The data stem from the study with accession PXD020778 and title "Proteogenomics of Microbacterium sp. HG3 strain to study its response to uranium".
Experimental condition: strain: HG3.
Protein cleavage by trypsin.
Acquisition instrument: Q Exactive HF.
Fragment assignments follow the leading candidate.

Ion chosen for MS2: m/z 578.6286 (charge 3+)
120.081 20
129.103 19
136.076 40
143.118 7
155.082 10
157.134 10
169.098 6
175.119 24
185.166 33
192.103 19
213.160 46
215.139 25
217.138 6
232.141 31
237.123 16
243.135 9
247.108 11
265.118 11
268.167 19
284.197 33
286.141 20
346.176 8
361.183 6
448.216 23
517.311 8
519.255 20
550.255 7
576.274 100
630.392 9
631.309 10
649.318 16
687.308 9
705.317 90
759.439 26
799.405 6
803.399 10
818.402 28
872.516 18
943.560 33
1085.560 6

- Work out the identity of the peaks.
  y1+ (175.12), y2+ (232.14), y3+ (361.18), y4+ (448.22), y5+ (519.26), y6+ (576.27), y7+ (705.32), y8+ (818.40), y11+ (1085.56), b2+ (265.12), b5+ (550.26), b6+ (649.32), b8+ (803.40), y7-H2O+ (687.31), b2-H2O+ (247.11), b3-H2O+ (346.18), b6-H2O+ (631.31), a2+ (237.12), internal PG (155.08), internal IE-CO (215.14), internal IE (243.14), internal PGL (268.17), internal VAD (286.14), imm Y (136.08)

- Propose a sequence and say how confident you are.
  YTVADVPGLIEGASEGR [near certain]
Probable second peptide in the scan: VLAIEILTGAR/2 at m/z 578.36, with b2+ (213.16), b3+ (284.20), y5+ (517.31), y6+ (630.39), y7+ (759.44), y8+ (872.52), y9+ (943.56)